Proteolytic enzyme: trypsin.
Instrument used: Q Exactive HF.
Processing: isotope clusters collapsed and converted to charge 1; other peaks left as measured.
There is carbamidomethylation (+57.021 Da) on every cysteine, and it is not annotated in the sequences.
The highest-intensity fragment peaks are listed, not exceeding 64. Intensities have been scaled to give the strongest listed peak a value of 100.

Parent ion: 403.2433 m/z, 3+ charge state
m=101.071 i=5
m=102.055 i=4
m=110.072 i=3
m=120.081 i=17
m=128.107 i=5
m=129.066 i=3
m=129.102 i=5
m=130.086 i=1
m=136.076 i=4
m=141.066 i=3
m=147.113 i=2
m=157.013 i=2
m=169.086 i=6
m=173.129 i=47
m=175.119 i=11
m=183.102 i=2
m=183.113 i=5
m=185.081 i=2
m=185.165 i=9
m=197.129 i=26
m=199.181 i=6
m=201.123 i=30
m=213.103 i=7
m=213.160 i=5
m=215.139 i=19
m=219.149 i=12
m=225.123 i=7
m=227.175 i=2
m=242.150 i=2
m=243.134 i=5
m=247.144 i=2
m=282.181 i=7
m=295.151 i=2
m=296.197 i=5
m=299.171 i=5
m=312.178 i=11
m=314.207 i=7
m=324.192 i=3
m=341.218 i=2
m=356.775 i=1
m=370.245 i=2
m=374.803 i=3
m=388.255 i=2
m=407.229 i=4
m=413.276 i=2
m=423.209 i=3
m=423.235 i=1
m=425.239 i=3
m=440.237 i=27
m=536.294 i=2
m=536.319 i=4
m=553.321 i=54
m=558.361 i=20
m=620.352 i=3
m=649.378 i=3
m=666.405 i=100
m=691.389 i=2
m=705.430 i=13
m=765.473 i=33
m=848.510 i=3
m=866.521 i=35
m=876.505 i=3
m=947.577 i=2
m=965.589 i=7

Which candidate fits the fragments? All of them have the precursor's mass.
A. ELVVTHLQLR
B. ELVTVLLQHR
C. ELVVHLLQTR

Answer: B
How many b and y ions does each candidate match? 5 for A, 9 for B and 4 for C.

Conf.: 99%
Peak annotations: 101.071 immonium Q, 102.055 a(1), 110.072 immonium H, 173.129 int(VT-CO), 175.119 y(1), 183.113 int(VT-H2O), 185.165 int(LV-CO), 199.181 int(LL-CO), 201.123 int(VT), 213.160 int(LV), 215.139 a(2), 225.123 b(2)-H2O, 227.175 int(LL), 242.150 int(LQ), 243.134 b(2), 295.151 y(2)-NH3, 312.178 y(2), 314.207 a(3), 324.192 b(3)-H2O, 413.276 int(LVTV), 423.209 y(3)-NH3, 425.239 b(4)-H2O, 440.237 y(3), 536.294 y(4)-NH3, 553.321 y(4), 649.378 y(5)-NH3, 666.405 y(5), 765.473 y(6), 848.510 y(7)-H2O, 866.521 y(7), 947.577 y(8)-H2O, 965.589 y(8)